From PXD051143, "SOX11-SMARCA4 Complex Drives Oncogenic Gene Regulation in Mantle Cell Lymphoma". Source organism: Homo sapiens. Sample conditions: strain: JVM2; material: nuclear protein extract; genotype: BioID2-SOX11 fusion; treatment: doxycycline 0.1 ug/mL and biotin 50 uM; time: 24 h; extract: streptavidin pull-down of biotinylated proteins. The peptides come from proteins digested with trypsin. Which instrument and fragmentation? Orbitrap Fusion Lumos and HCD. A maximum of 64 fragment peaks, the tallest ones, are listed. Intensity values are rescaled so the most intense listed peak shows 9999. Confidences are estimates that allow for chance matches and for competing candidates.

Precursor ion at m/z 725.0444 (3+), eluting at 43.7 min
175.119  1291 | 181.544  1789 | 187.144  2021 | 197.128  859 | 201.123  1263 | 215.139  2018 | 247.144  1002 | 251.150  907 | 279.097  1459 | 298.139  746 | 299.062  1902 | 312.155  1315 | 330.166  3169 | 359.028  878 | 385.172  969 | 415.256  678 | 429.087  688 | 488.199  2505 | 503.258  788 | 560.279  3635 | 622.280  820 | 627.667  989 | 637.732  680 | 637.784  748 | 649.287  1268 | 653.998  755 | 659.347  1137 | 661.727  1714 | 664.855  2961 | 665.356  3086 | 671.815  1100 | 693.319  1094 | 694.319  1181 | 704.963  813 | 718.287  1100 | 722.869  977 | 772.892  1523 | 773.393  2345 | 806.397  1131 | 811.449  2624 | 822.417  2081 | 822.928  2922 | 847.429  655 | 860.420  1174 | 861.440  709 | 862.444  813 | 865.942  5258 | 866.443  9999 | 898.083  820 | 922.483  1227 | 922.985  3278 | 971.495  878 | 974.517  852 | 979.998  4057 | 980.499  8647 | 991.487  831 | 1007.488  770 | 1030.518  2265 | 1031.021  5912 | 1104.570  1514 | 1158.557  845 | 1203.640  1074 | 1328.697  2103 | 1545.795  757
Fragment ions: 811.449: y7; 974.517: y8 +Y; 1328.697: y11 +PEK; 664.855: y11 2+; 772.892: y13 2+ +TD; 865.942: y15 2+ +SV; 922.483: y16 2+ +I; 979.998: y17 2+ +D; 1030.518: y18 2+ +T; 215.139: b2 +LT; 330.166: b3 +D; 197.128: b2-H2O; 312.155: b3-H2O; 187.144: a2; 665.356: y11 2+ 13C; 773.393: y13 2+ 13C; 866.443: y15 2+ 13C; 980.499: y17 2+ 13C
Potential peptides:
1. LTDISVTDPEKYPHMLSVK [99%]
Theoretical neutral mass: 2172.1137 Da | Error: -1.1 ppm | Matched intensity: 48% | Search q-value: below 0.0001 | Protein match: U6 snRNA-associated Sm-like protein LSm2 (LSM2, Q9Y333) | Protein positions: 40-58